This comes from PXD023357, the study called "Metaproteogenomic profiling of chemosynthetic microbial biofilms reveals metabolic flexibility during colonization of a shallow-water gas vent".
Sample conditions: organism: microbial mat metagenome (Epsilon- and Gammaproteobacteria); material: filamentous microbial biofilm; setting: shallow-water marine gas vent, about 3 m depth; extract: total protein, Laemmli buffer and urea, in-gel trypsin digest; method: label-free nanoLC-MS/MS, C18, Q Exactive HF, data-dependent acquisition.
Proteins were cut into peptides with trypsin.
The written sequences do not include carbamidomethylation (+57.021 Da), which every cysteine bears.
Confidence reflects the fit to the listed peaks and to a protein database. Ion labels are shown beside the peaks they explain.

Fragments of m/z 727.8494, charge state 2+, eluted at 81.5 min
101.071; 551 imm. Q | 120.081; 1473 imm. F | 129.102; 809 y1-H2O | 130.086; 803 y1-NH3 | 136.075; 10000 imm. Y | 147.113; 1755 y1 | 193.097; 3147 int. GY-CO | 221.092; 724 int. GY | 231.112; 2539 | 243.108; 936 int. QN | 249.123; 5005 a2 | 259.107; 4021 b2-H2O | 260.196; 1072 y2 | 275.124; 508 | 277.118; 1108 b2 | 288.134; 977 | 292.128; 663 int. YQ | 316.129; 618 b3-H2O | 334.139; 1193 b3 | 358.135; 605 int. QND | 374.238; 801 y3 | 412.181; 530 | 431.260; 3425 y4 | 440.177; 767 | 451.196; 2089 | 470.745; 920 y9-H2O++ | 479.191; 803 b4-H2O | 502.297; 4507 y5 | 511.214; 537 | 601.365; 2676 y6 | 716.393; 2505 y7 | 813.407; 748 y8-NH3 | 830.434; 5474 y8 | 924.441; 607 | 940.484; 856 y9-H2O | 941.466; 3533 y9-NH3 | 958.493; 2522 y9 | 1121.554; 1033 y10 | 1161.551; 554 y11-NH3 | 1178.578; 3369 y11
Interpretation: EFGYQNDVAGNIK, 99%
Calculated monoisotopic mass: 1453.6838 Da | Mass error: +0.3 ppm | Explained intensity: 89% | Cleavages seen: 11 of 12 | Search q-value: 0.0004 | Precursor neutral mass: 1453.684 Da